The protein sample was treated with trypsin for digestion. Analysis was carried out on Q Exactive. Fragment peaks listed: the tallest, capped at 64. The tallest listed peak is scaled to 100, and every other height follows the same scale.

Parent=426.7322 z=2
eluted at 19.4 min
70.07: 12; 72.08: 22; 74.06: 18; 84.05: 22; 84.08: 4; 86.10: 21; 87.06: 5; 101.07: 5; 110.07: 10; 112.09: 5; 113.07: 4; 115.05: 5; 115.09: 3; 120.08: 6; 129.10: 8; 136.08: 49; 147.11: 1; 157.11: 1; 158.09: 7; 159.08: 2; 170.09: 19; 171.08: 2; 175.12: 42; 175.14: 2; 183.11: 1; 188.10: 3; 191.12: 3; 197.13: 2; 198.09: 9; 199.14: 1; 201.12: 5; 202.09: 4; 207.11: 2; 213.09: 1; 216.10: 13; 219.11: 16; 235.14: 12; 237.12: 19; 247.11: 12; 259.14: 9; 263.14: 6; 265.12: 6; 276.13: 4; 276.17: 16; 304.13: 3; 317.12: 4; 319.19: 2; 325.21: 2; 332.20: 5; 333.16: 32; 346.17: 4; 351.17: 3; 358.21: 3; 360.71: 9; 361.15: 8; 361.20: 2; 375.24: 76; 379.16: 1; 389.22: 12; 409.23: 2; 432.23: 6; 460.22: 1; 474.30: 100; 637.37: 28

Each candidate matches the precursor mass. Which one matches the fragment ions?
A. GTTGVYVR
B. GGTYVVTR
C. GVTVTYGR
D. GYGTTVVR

B.

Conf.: near certain
Peak identities: 72.08 is immonium V, 74.06 is immonium T, 87.06 is a2, 112.09 is immonium R-NH3, 115.05 is b2, 136.08 is immonium Y, 157.11 is y1-H2O, 158.09 is y1-NH3, 159.08 is GT internal, 175.12 is y1, 183.11 is VT-H2O internal, 188.10 is a3, 198.09 is b3-H2O, 199.14 is VV internal, 201.12 is VT internal, 216.10 is b3, 235.14 is YV-CO internal, 237.12 is TY-CO internal, 247.11 is TY-H2O internal, 259.14 is y2-NH3, 263.14 is YV internal, 265.12 is TY internal, 276.17 is y2, 319.19 is y5(2+), 351.17 is a4, 358.21 is y3-NH3, 360.71 is y6-H2O(2+), 361.15 is b4-H2O, 361.20 is y6-NH3(2+), 375.24 is y3, 379.16 is b4, 389.22 is y7-H2O(2+), 460.22 is b5-H2O, 474.30 is y4, 637.37 is y5